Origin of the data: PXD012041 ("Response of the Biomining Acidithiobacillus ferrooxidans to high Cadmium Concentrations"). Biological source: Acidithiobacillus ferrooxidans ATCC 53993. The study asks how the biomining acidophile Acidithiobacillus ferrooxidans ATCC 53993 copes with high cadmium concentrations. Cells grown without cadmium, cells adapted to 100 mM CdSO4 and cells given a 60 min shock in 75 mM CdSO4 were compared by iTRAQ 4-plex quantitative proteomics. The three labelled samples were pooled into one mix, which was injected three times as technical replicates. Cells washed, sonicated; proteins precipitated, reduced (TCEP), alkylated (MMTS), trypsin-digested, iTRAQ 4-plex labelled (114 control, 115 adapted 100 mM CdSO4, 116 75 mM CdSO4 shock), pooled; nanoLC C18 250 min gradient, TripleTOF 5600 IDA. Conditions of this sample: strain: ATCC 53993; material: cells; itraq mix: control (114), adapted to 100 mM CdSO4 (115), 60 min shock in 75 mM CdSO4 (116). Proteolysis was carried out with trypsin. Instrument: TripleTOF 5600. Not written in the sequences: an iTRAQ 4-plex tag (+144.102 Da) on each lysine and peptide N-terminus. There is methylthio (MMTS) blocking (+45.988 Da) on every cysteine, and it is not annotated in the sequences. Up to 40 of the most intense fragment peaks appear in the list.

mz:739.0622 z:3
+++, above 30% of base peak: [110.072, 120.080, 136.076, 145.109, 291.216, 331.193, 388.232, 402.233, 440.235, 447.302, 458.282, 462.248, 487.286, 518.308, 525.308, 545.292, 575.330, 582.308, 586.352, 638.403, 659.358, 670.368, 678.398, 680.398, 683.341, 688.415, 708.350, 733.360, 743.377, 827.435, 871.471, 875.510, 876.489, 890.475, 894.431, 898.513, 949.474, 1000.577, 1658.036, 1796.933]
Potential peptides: {"WVDYWMPVNEIISFK": "secure, 99%"}
Explained intensity: 32% | Bond coverage: 6 of 14 | Protein: RNA pyrophosphohydrolase (rppH, B5EKW6) | Position in protein: 122-136
Labelled peaks: [(291.216, "y1+"), (638.403, "y4+"), (331.193, "b1+"), (545.292, "b3+"), (708.350, "b4+"), (894.431, "b5+"), (827.435, "y12-NH3++"), (120.080, "imm F"), (136.076, "imm Y"), (145.109, "intact tag")]